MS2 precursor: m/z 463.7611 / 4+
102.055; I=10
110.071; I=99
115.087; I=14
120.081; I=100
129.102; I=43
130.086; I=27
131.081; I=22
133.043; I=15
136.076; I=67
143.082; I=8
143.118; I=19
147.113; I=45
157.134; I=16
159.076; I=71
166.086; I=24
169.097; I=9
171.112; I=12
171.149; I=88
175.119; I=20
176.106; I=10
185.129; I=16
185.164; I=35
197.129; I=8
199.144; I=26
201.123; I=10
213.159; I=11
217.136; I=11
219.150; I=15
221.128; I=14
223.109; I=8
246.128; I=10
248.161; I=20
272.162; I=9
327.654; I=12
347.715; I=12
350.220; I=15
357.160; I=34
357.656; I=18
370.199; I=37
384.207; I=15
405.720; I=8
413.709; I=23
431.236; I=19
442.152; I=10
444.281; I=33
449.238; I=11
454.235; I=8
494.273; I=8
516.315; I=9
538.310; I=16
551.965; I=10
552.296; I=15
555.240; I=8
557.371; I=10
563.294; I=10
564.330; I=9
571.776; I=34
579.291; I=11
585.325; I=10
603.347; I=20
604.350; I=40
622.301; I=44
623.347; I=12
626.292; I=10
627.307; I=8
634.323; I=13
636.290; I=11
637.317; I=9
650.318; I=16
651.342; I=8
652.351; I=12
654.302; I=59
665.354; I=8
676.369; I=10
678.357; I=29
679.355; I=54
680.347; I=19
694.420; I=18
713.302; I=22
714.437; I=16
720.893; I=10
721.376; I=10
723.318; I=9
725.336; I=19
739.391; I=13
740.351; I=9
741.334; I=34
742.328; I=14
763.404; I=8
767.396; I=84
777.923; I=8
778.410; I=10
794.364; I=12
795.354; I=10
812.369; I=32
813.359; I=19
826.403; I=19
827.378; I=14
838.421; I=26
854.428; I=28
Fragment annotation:
| m/z | ion |
|---|---|
| 110.071 | Imm-H |
| 120.081 | Imm-F |
| 129.102 | y1-H2O |
| 130.086 | y1-NH3 |
| 147.113 | y1 |
| 171.149 | a2 |
| 199.144 | b2 |
| 248.161 | y2 |
| 347.715 | y6^2+ |
| 444.281 | y4 |
| 538.310 | y9^2+ |
| 551.965 | y14^3+ |
| 552.296 | y14^3+ 13C |
| 557.371 | y5 |
| 652.351 | y11^2+ |
| 694.420 | y6 |
| 720.893 | y12^2+ |
| 777.923 | y13^2+ |
Putative IDs:
1. VVVNHDIPFHHIPVTK | secure
Mods: none; Formula: C87H134N24O21; Precursor error: -0.1 ppm; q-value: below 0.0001; Measured neutral mass: 1851.015 Da

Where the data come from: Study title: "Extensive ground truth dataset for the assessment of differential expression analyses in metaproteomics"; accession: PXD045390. Digestion: trypsin. Instrument: Orbitrap Exploris 480; fragmentation: HCD.